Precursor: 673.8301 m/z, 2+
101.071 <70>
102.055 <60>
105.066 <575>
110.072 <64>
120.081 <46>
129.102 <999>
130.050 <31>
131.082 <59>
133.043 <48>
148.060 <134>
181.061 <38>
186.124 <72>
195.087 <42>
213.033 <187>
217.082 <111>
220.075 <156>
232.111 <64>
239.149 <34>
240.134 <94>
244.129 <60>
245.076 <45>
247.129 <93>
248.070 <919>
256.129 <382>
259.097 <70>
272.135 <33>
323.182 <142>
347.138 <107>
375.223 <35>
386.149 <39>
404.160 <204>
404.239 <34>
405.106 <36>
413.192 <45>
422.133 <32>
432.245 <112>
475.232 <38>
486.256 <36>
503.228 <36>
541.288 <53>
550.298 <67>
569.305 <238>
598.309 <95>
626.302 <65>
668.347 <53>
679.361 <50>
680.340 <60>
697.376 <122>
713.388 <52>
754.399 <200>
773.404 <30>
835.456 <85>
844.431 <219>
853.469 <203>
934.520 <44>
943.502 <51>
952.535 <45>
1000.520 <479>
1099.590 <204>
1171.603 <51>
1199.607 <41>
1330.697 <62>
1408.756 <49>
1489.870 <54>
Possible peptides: {"SC(cam)VGVFQHGKVE": "99%"}
Elemental formula: C58H91N17O18S
Theoretical neutral mass: 1345.6449 Da
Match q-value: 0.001
Observed mass: 1345.646 Da
Cleavage: one end was not made by the enzyme
Residues the ladder does not order: S1-C2, F6-Q7
Assigned peaks: 248.070 b2 | 1000.520 y9 | 569.305 y5 | 844.431 y7 | 1099.590 y10 | 404.160 b4 | 220.075 a2 | 323.182 internal HGK | 148.060 y1 | 432.245 y4 | 347.138 b3 | 247.129 y2 | 186.124 internal GK | 101.071 Imm-Q | 550.298 y10^2 | 110.072 Imm-H | 680.340 y6-17 | 102.055 Imm-E | 541.288 y10-18^2 | 943.502 y8 | 1171.603 a11 | 133.043 Imm-C(cam) | 120.081 Imm-F | 413.192 internal FQH | 195.087 internal HG | 1199.607 b11 | 386.149 b4-18 | 475.232 a5 | 503.228 b5 | 375.223 y3 | 130.050 y1-18

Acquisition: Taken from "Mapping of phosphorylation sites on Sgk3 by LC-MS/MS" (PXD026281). organism=Homo sapiens. Recorded for this sample: strain: HEK 293T cells (expression host); material: purified recombinant Sgk3 protein; extract: GluC digest. Protease used: Glu-C. The instrument used was Q Exactive. Peaks come from MaxQuant's processed lists, in which most multiply charged fragments are given as 1+.